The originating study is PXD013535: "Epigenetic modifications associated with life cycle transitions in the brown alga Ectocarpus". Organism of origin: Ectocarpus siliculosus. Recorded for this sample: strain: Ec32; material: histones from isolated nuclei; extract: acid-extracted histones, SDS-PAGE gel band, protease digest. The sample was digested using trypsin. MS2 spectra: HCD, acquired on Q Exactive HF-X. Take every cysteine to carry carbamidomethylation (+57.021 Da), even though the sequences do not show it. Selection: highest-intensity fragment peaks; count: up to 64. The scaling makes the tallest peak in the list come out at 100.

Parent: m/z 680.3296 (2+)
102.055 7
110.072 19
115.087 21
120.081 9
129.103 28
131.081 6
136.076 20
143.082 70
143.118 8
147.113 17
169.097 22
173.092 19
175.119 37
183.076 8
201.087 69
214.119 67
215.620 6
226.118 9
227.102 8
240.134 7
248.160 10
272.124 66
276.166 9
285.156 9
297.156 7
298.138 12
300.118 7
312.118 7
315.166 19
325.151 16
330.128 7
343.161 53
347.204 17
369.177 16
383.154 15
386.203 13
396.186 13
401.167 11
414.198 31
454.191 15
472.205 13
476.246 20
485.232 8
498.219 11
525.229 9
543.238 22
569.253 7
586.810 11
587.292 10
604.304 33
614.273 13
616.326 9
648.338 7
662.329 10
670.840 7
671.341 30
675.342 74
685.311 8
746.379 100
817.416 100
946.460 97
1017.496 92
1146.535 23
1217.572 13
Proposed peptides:
- AAAEAEAAAQEATR | 99%
PTMs: none; Calculated monoisotopic mass: 1358.6426 Da; Cleavages seen: 12 of 13; Species: Ectocarpus siliculosus; Neutral mass: 1358.645 Da
Annotation:
- imm. E, 102.055
- a2, 115.087
- b2, 143.082
- AT internal, 173.092
- y1, 175.119
- AE-H2O internal, 183.076
- AE internal, 201.087
- b3, 214.119
- AAE internal, 272.124
- y2, 276.166
- EAE-H2O internal, 312.118
- a4, 315.166
- b4-H2O, 325.151
- EAE internal, 330.128
- b4, 343.161
- y3, 347.204
- a5, 386.203
- b5-H2O, 396.186
- AEAE internal, 401.167
- b5, 414.198
- y4, 476.246
- b6-H2O, 525.229
- b6, 543.238
- y5, 604.304
- b7, 614.273
- y6, 675.342
- b8, 685.311
- y7, 746.379
- y8, 817.416
- y9, 946.460
- y10, 1017.496
- y11, 1146.535
- y12, 1217.572